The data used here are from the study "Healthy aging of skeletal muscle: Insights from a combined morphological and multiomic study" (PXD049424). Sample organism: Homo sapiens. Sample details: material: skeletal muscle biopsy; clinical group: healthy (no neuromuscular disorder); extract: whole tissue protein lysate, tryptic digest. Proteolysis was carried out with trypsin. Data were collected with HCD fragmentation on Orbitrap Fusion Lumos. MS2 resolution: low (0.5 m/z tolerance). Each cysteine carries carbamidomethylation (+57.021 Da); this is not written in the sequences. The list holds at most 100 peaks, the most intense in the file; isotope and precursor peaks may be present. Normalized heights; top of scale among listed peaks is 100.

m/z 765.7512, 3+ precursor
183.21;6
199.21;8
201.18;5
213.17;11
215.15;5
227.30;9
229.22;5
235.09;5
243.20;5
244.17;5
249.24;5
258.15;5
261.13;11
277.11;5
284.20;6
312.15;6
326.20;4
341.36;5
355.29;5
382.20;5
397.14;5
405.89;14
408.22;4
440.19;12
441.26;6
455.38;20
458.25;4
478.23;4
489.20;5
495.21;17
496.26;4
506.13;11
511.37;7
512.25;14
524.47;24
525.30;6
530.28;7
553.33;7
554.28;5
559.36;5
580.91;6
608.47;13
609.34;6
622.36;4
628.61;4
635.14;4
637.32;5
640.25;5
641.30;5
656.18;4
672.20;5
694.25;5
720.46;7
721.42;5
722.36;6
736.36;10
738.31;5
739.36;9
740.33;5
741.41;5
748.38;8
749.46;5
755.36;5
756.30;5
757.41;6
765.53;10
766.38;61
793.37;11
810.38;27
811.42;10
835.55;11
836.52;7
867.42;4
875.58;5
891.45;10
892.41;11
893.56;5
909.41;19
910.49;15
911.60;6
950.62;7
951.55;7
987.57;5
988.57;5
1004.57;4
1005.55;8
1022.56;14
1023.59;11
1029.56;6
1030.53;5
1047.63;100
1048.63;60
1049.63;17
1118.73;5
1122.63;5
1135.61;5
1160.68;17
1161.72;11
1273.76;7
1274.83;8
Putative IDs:
#1 M(ox)SFSNGVAVLIIPDVQISFGGK, 90%
Formula: C104H167N25O31S
Calculated mass: 2294.1981 Da
Error: +14.7 ppm
Matched intensity: 55%
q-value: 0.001
Protein match: Titin (TTN, Q8WZ42)
Residues: 4899-4920
Precursor neutral mass: 2294.232 Da
Order not shown by the fragments: M1-S2, S4-G6, G20-K22
Explained peaks:
ion	m/z
b2	235.09
y3-H2O	243.20
y3-NH3	244.17
y3	261.13
b3	382.20
b8^2	405.89
y4	408.22
b9^2	455.38
y5-NH3	478.23
y5	495.21
y5 M+1	496.26
y10^2	524.47
y11^2	580.91
y6	608.47
y6 M+1	609.34
b6	640.25
y7	736.36
b7	739.36
b7 M+1	740.33
b8-NH3	793.37
b8	810.38
b8 M+1	811.42
y8	835.55
y8 M+1	836.52
b9-H2O	891.45
b9-NH3	892.41
b9-NH3 M+1	893.56
b9	909.41
y9	950.62
b10-H2O	1004.57
b10-NH3	1005.55
b10	1022.56
b10 M+1	1023.59
y10-H2O	1029.56
y10	1047.63
y10 M+1	1048.63
b11	1135.61
y11	1160.68
y11 M+1	1161.72
y12	1273.76